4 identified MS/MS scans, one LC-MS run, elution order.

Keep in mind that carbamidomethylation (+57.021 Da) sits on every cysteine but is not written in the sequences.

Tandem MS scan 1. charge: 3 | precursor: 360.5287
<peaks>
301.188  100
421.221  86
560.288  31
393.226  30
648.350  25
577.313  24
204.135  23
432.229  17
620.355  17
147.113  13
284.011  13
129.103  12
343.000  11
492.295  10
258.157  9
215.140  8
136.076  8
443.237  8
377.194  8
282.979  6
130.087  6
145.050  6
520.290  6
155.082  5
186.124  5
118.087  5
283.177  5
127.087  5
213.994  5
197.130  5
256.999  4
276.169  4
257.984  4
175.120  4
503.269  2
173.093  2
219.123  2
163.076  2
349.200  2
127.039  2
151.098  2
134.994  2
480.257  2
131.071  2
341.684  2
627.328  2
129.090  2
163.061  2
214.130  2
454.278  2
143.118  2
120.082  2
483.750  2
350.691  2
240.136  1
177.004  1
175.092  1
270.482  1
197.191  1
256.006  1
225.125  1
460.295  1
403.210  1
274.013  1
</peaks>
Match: RTYVGAMPGK (99%)
PTMs: none
Explained intensity: 77%
Protein: Lon protease homolog, mitochondrial (LONP1, P36776)
Position in protein: 563-572
Taxon: Homo sapiens
Fragment ions:
* 127.09 = PG-CO internal
* 129.10 = y1-H2O
* 130.09 = y1-NH3
* 136.08 = imm. Y
* 147.11 = y1
* 151.10 = y3^2+
* 155.08 = PG internal
* 186.12 = y2-H2O
* 204.14 = y2
* 258.16 = b2
* 283.18 = y3-H2O
* 301.19 = y3
* 393.23 = a3
* 403.21 = b3-H2O
* 421.22 = b3
* 432.23 = y4
* 492.30 = a4
* 503.27 = y5
* 520.29 = b4
* 560.29 = y6
* 577.31 = b5
* 620.36 = a6
* 648.35 = b6

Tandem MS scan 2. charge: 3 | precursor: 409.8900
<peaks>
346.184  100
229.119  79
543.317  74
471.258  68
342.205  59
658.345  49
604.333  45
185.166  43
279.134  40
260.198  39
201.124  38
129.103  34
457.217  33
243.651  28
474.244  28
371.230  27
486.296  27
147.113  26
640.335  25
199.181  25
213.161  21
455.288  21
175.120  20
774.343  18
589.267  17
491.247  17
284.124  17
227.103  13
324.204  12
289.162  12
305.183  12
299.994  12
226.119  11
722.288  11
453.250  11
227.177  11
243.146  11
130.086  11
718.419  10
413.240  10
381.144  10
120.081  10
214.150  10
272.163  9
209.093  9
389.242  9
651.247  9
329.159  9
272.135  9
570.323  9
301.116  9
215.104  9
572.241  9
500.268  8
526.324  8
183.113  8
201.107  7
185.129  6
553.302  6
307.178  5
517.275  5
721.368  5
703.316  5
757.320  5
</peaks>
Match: NKVEVDGPELK (90%)
PTMs: none
Explained intensity: 37%
Protein: Uncharacterized protein C1orf94 (C1orf94, Q6P1W5)
Position in protein: 413-423
Taxon: Homo sapiens
Fragment ions:
* 129.10 = y1-H2O
* 130.09 = y1-NH3
* 147.11 = y1
* 226.12 = b2-NH3
* 243.15 = b2
* 243.65 = y4^2+
* 260.20 = y2
* 272.16 = y5^2+
* 284.12 = GPE internal
* 324.20 = b3-H2O
* 371.23 = y3-H2O
* 389.24 = y3
* 453.25 = b4-H2O
* 471.26 = b4
* 486.30 = y4
* 543.32 = y5
* 553.30 = b5-NH3
* 570.32 = b5
* 640.34 = y6-H2O
* 658.35 = y6

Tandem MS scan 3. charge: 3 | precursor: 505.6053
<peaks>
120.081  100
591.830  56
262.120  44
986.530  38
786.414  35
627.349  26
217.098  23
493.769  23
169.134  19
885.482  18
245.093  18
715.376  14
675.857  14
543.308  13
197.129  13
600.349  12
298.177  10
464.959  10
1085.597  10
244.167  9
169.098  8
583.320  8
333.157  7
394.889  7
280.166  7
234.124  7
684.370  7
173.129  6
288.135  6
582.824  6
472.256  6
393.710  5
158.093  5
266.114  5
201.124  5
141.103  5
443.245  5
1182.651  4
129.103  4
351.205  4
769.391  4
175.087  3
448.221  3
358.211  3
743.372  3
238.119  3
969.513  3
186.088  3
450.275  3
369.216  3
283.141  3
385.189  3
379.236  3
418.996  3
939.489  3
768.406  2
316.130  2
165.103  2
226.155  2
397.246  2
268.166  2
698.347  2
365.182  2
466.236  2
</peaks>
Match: FNAPVTVADKNNPK (99%)
PTMs: none
Explained intensity: 86%
Protein: Uncharacterized protein C1orf94 (C1orf94, Q6P1W5)
Position in protein: 424-437
Taxon: Homo sapiens
Fragment ions:
* 120.08 = imm. F
* 129.10 = y1-H2O
* 141.10 = AP-CO internal
* 158.09 = NA-CO internal
* 169.10 = AP internal
* 169.13 = PV-CO internal
* 173.13 = VT-CO internal
* 186.09 = NA internal
* 197.13 = PV internal
* 201.12 = VT internal
* 226.16 = y2-H2O
* 234.12 = a2
* 244.17 = y2
* 245.09 = b2-NH3
* 262.12 = b2
* 268.17 = APV internal
* 280.17 = PVT-H2O internal
* 283.14 = NAP internal
* 298.18 = PVT internal
* 316.13 = b3-NH3
* 333.16 = b3
* 358.21 = y3
* 369.22 = APVT internal
* 393.71 = y7^2+
* 394.89 = y11^3+
* 397.25 = PVTV internal
* 443.25 = y8^2+
* 472.26 = y4
* 493.77 = y9^2+
* 543.31 = y10^2+
* 582.82 = y11-H2O^2+
* 583.32 = y5-NH3
* 591.83 = y11^2+
* 600.35 = y5
* 627.35 = y12^2+
* 684.37 = y13^2+
* 698.35 = y6-NH3
* 715.38 = y6
* 768.41 = y7-H2O
* 769.39 = y7-NH3
* 786.41 = y7
* 885.48 = y8
* 969.51 = y9-NH3
* 986.53 = y9
* 1085.60 = y10
* 1182.65 = y11

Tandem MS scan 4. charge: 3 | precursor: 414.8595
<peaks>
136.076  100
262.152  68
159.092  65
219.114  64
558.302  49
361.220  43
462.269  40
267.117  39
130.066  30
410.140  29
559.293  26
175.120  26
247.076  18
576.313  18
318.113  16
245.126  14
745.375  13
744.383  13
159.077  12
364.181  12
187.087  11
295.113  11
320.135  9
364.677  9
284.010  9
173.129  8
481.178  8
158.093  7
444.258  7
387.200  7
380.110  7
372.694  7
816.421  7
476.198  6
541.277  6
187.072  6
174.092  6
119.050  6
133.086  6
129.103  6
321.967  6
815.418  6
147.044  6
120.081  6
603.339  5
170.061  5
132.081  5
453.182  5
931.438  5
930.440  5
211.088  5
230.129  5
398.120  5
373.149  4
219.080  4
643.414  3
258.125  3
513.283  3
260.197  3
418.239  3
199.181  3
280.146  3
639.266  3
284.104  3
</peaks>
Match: YMDAWNTVSR (99%)
PTMs: none
Explained intensity: 67%
Protein: Mitochondrial import inner membrane translocase subunit Tim13 (TIMM13, Q9Y5L4)
Position in protein: 73-82
Taxon: Homo sapiens
Fragment ions:
* 136.08 = imm. Y
* 158.09 = y1-NH3
* 159.08 = DA-CO internal
* 159.09 = imm. W
* 175.12 = y1
* 187.07 = DA internal
* 219.08 = MD-CO internal
* 230.13 = AW-CO internal
* 245.13 = y2-NH3
* 247.08 = MD internal
* 258.13 = AW internal
* 262.15 = y2
* 267.12 = a2
* 280.15 = y5-NH3^2+
* 295.11 = b2
* 318.11 = MDA internal
* 361.22 = y3
* 372.69 = y6-H2O^2+
* 373.15 = DAW internal
* 410.14 = b3
* 444.26 = y4-H2O
* 453.18 = a4
* 462.27 = y4
* 481.18 = b4
* 558.30 = y5-H2O
* 576.31 = y5
* 744.38 = y6-H2O
* 815.42 = y7-H2O
* 930.44 = y8-H2O
* 931.44 = y8-NH3

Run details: Sample organism: Homo sapiens. The proteins underwent trypsin digestion. Fragmentation mode: HCD.